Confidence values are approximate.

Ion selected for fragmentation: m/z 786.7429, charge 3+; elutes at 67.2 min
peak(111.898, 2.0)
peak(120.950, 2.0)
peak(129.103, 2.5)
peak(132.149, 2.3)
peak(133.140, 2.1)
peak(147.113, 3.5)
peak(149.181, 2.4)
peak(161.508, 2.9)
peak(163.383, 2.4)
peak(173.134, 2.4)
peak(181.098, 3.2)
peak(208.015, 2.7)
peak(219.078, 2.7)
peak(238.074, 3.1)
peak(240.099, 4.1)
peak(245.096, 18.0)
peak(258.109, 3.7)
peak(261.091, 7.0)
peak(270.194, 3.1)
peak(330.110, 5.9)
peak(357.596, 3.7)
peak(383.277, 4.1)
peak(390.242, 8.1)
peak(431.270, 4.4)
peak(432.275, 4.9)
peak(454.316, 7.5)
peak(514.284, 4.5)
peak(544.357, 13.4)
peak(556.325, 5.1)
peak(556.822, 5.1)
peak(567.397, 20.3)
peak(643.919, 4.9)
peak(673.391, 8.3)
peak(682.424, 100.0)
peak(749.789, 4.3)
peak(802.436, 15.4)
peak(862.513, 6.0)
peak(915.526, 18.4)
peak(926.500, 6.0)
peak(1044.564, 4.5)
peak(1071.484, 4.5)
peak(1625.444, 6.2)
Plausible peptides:
1) RLLALDPM[Oxidation]MEQEIEEIRQK, probability 75%
2) RLLALDPMM[Oxidation]EQEIEEIRQK, probability 25%
The site of the modification is ambiguous.
Species: Homo sapiens
Peak assignments for the first candidate: y1-18 (129.103), y1 (147.113), int EQ-18 (240.099), int PM[Oxidation] (245.096), int EQ (258.109), int ME (261.091), b2 (270.194), b3 (383.277), b7^2+ (390.242), y3 (431.270), b4 (454.316), y4 (544.357), b5 (567.397), y5 (673.391), b6 (682.424), y6 (802.436), b8-64 (862.513), y7 (915.526), b8 (926.500), y8 (1044.564)

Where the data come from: This sample is of Homo sapiens origin. Experimental condition: strain: HEK293T; material: cells; genotype: control shRNA; extract: anti-FLAG immunoprecipitation. For digestion, trypsin was used. How were the spectra acquired? On Q Exactive, using HCD.